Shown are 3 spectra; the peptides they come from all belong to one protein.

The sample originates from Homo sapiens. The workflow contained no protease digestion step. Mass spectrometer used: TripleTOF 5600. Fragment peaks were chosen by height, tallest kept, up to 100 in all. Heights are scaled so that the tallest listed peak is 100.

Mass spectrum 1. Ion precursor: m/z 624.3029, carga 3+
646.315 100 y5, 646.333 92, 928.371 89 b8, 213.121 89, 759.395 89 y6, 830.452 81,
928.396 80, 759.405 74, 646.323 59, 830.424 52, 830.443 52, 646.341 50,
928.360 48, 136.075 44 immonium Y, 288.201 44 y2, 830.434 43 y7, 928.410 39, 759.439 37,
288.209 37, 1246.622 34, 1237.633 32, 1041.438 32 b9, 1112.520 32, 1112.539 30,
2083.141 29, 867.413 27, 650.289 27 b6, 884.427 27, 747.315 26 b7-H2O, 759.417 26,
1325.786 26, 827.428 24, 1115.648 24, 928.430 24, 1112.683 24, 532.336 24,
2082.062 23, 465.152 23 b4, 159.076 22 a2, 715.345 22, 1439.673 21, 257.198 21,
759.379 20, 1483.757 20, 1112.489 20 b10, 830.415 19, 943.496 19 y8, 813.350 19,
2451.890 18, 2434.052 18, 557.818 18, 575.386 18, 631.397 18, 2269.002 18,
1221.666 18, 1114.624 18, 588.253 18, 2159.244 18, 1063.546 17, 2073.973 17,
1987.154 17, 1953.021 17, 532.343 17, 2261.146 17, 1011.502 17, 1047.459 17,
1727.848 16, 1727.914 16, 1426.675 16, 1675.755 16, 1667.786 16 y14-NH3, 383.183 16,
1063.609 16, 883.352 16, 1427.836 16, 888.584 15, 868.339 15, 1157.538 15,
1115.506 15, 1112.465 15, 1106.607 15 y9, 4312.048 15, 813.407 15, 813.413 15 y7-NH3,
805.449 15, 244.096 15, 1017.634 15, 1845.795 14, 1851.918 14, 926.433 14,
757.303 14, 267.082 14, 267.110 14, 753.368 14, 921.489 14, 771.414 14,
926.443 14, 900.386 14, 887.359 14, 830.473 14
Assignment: DAYDGKDYIALNEDLR
Certainty: 0.99
Alternatives: nothing close

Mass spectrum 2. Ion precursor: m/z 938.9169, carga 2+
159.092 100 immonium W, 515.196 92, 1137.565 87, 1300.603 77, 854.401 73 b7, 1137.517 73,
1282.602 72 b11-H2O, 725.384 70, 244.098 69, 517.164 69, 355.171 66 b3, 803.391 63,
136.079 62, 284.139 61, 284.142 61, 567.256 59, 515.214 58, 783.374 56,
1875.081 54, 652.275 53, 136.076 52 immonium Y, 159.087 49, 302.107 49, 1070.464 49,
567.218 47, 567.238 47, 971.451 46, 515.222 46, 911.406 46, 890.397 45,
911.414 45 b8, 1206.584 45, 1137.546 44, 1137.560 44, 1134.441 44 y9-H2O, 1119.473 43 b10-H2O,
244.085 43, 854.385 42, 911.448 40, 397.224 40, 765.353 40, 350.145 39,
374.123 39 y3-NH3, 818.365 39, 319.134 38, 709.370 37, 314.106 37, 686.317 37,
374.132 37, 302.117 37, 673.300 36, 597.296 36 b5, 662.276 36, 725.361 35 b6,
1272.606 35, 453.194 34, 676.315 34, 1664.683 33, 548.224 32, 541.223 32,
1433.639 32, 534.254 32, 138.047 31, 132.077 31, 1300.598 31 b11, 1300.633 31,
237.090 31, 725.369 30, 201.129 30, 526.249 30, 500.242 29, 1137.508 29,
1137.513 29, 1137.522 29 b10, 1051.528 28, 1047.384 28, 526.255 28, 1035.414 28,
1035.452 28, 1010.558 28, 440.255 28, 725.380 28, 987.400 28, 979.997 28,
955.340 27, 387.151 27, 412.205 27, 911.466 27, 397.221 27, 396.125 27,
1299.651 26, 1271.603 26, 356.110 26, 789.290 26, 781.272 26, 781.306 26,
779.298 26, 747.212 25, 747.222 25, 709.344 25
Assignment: APWIEQEGPEYWDQE
Certainty: 0.99
Alternatives: nothing close

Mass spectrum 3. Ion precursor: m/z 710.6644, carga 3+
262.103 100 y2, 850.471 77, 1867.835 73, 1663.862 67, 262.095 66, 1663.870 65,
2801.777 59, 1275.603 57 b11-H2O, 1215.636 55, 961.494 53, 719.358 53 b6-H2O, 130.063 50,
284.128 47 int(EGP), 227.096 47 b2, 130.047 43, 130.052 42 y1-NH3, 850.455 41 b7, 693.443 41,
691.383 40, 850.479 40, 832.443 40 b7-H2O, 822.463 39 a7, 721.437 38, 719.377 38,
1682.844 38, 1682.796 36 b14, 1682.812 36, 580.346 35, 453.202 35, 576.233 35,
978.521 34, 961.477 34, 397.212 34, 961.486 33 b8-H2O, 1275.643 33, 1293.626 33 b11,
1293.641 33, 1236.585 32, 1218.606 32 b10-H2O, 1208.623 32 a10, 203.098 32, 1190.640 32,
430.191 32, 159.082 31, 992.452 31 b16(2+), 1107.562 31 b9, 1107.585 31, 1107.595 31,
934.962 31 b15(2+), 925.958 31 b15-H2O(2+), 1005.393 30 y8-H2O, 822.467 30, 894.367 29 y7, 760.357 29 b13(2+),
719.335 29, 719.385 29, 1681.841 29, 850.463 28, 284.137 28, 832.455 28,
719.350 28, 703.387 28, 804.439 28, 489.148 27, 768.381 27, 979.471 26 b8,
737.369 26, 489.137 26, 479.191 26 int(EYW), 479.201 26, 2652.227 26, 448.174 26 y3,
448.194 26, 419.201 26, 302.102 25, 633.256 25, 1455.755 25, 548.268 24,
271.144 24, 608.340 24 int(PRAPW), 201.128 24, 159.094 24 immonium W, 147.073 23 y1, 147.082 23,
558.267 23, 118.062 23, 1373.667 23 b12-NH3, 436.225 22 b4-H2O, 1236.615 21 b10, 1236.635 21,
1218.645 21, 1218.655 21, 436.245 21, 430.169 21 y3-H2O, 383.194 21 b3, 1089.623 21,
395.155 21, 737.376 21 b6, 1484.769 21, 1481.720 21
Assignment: EPRAPWIEQEGPEYWDQ
Certainty: 0.99
Alternatives: nothing close

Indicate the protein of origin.
HLA class I histocompatibility antigen, A alpha chain (HLA-A, P04439).

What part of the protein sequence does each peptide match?
EPRAPWIEQEGPEYWDQ (70-86), APWIEQEGPEYWDQE (73-87), DAYDGKDYIALNEDLR (140-155).

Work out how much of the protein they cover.
They account for 34 of the protein's 365 residues (9%).